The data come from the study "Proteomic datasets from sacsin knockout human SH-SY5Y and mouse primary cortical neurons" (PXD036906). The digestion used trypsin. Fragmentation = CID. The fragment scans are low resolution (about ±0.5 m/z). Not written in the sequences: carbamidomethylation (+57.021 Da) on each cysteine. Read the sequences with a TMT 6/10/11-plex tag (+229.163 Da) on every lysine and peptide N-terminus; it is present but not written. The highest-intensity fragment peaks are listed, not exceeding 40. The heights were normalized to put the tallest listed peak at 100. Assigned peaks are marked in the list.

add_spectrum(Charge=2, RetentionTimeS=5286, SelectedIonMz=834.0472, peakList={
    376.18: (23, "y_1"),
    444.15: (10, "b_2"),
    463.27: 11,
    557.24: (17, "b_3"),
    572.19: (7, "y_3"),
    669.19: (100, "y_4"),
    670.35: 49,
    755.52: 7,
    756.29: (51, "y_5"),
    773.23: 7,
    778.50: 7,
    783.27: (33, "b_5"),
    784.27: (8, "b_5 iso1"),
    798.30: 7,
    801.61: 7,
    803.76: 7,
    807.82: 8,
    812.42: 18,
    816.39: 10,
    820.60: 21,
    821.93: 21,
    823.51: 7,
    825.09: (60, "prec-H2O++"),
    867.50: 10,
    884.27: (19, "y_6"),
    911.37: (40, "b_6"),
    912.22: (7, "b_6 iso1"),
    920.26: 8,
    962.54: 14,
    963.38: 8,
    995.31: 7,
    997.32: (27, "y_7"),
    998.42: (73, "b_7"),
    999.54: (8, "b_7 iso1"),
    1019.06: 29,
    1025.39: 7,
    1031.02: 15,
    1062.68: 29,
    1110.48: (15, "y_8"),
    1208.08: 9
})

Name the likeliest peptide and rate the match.
LTLLLQSPPVK, probability 0.99

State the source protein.
E3 ubiquitin-protein ligase HECW2 (Hecw2, Q6I6G8), residues 919 to 929.

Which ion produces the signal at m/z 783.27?
m/z 783.27 is labelled b_5, which refers to the first 5 residues (LTLLL), charge 1+.